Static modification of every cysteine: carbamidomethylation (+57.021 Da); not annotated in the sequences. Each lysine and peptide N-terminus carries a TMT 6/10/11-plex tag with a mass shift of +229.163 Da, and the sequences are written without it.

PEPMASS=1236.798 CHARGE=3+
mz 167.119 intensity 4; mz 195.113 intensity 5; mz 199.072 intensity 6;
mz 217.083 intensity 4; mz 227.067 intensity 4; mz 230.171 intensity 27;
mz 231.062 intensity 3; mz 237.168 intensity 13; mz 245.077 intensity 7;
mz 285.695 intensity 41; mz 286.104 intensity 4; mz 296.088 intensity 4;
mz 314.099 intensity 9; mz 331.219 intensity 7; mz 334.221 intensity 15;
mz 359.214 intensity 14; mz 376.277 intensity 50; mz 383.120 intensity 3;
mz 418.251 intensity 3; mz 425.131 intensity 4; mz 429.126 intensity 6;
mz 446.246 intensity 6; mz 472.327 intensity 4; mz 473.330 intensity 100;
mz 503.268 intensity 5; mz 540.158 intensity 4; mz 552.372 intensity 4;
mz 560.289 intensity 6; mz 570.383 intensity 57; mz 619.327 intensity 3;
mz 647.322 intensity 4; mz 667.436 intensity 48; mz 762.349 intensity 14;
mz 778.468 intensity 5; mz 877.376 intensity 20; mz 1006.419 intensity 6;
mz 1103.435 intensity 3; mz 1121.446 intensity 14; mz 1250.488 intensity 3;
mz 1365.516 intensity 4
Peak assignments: y1+ 376.277, y2+ 473.330, y2++ 237.168, y3+ 570.383, y3++ 285.695, y4+ 667.436, y4++ 334.221, b1+ 359.214, b2+ 446.246, b3+ 503.268, b4+ 560.289, b5+ 647.322, b6+ 762.349, b7+ 877.376, b8+ 1006.419, b9+ 1121.446, b10+ 1250.488, b11+ 1365.516, y3-H2O+ 552.372, y5-H2O+ 778.468, b9-H2O+ 1103.435, a1+ 331.219, a2+ 418.251, a5+ 619.327, PP-CO internal 167.119, PP internal 195.113, ES-H2O internal 199.072, ES internal 217.083, DE-H2O internal 227.067, DD internal 231.062, DE internal 245.077, tag ion 230.171
Sequence: ESGGSDDEDEDDDDDESSEDS[Phospho]EDEEPPPK (confidence 0.35); else ESGGSDDEDEDDDDDESS[Phospho]EDSEDEEPPPK (confidence 0.30); else ESGGSDDEDEDDDDDES[Phospho]SEDSEDEEPPPK (confidence 0.30)
These differ only in where the modification sits.
Protein: Heterochromatin protein 1-binding protein 3 (Hp1bp3, Q3TEA8)
Protein positions: 427-455
Observed mass: 3707.372 Da

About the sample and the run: This sample is of Mus musculus origin. Islet proteins digested, TMT labeled, sequential TiO2 enrichment of phosphopeptides and formerly sialylated N-linked glycopeptides; LC-MS/MS on Orbitrap Fusion Lumos and Q Exactive HF. Experimental condition: strain: C57BL/6J; material: pancreatic islets.